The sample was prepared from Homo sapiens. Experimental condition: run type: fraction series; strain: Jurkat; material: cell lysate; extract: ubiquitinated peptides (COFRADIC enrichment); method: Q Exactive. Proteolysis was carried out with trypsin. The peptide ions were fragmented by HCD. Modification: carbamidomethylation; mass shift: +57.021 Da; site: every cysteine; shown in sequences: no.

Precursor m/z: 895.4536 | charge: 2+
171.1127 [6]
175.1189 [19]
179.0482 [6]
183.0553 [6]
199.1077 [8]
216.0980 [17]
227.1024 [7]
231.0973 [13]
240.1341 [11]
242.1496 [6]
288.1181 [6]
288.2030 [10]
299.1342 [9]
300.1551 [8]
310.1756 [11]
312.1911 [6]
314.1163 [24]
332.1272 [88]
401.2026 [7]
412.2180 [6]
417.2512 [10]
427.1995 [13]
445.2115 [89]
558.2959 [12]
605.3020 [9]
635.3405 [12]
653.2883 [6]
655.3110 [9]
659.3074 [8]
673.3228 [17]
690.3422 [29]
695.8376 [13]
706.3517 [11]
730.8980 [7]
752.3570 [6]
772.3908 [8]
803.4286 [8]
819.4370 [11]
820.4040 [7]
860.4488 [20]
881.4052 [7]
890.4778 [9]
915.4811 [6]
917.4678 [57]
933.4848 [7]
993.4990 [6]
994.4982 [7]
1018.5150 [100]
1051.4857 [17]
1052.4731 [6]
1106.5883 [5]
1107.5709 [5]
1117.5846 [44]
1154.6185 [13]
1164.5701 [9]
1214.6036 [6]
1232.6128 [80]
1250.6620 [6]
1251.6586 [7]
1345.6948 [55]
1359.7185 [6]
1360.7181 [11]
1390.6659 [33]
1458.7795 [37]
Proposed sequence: [Carbamyl]-CKLLDVTGGLGTDELR, good
Mods: carbamylation on the N-terminus | Molecular formula: C74H128N22O27S | Share of listed intensity explained: 44% | Bond coverage: 11 of 15
Interpreted peaks:
m/z 171.1127: internal-GL
m/z 175.1189: y(1)
m/z 216.0980: internal-TGG
m/z 288.2030: y(2)
m/z 690.3422: y(6)
m/z 803.4286: y(7)
m/z 860.4488: y(8)
m/z 917.4678: y(9)
m/z 1018.5150: y(10)
m/z 1117.5846: y(11)
m/z 1214.6036: y(12)-H2O
m/z 1232.6128: y(12)
m/z 1345.6948: y(13)
m/z 1458.7795: y(14)